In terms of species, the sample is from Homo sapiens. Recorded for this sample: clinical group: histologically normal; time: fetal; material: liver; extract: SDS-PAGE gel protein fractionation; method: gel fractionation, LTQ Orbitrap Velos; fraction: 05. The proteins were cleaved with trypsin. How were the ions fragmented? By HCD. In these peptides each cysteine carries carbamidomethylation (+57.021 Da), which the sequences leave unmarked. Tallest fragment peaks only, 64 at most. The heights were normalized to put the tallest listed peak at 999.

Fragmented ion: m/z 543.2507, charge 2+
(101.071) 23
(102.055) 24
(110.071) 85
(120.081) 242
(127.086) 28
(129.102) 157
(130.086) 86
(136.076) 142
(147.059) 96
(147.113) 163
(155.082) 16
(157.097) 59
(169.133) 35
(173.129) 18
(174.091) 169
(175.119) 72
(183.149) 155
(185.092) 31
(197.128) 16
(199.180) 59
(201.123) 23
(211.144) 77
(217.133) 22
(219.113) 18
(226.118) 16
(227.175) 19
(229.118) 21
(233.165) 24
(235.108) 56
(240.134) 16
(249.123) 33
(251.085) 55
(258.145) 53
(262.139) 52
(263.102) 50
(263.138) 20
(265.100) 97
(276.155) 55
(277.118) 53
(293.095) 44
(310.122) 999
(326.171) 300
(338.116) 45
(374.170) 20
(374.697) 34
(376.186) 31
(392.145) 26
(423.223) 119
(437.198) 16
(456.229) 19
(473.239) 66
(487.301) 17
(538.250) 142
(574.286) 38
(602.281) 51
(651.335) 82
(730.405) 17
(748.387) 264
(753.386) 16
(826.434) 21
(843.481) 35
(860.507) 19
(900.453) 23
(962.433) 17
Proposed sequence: [+43.0058]-MYPIDFEK
P(correct): 99%
Chemical formula: C50H72N10O15S
Mass error: -2.8 ppm
Neutral mass: 1084.487 Da
Order not fixed by the main ion series: none
Interpreted peaks: imm. E = 102.055; imm. F = 120.081; y1-H2O = 129.102; y1-NH3 = 130.086; imm. Y = 136.076; a1 = 147.059; y1 = 147.113; PI-CO internal = 183.149; ID-CO internal = 201.123; PI internal = 211.144; ID internal = 229.118; DF-CO internal = 235.108; FE-CO internal = 249.123; y2-H2O = 258.145; DF internal = 263.102; y2 = 276.155; FE internal = 277.118; a2 = 310.122; y5(2+) = 326.171; b2 = 338.116; y6(2+) = 374.697; IDF internal = 376.186; DFE internal = 392.145; y3 = 423.223; y7(2+) = 456.229; PIDF internal = 473.239; y4 = 538.250; PIDFE internal = 602.281; y5 = 651.335; y6 = 748.387